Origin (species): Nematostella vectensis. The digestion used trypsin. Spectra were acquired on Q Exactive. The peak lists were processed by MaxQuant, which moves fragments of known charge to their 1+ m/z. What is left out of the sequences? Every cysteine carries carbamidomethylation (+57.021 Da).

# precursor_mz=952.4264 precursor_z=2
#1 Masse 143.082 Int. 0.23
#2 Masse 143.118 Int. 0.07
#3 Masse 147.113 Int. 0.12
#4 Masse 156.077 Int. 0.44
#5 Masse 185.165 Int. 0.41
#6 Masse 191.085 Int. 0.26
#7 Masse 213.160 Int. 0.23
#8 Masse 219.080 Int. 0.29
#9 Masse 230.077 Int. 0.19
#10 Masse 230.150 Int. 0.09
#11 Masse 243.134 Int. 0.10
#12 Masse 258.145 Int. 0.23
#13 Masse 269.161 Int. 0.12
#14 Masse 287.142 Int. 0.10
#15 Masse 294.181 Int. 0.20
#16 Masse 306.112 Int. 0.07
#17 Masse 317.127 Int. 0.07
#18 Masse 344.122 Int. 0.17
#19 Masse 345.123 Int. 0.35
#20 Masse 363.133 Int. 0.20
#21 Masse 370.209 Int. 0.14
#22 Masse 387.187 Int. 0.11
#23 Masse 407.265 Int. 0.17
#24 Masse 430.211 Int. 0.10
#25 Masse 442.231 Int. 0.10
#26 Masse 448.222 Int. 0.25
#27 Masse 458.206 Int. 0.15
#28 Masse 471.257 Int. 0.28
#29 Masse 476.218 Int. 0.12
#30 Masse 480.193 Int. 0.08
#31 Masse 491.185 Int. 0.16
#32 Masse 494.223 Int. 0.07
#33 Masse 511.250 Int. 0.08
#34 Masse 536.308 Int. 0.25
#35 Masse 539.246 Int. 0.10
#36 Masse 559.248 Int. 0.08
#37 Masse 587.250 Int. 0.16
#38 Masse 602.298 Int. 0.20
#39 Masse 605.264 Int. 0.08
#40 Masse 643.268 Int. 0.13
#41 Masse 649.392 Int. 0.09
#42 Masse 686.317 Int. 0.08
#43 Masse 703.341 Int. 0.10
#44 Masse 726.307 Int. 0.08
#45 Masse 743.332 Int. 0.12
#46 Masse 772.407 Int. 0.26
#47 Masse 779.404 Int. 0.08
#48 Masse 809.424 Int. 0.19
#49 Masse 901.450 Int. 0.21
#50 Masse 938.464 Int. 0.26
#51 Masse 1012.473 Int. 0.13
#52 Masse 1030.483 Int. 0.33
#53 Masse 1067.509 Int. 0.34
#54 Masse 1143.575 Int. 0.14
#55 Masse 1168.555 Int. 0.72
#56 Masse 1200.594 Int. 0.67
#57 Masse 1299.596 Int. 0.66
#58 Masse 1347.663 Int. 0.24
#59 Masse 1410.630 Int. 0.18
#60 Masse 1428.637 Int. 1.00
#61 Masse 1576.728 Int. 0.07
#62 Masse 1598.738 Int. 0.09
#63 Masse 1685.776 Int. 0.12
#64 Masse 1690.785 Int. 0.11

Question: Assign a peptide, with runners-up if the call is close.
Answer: SMSGIEMTEECIELFK (0.99)

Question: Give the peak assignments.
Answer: y1+ at 147.113 | y2+ at 294.181 | y3+ at 407.265 | y4+ at 536.308 | y5+ at 649.392 | y6+ at 809.424 | y7+ at 938.464 | y8+ at 1067.509 | y9+ at 1168.555 | y10+ at 1299.596 | y11+ at 1428.637 | y13+ at 1598.738 | y14+ at 1685.776 | b2+ at 219.080 | b3+ at 306.112 | b4+ at 363.133 | b5+ at 476.218 | b6+ at 605.264 | y11-H2O+ at 1410.630 | b4-H2O+ at 345.123 | b5-H2O+ at 458.206 | b6-H2O+ at 587.250 | a2+ at 191.085 | a5+ at 448.222 | int IE at 243.134 | int SGI at 258.145 | int SGIE at 387.187

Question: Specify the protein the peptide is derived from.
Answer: ADF-H domain-containing protein (NEMVEDRAFT_v1g236760, A7RYS8), residues 4 to 19.

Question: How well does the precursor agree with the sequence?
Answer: m/z (calc) = 952.4279; error = -1.6 ppm.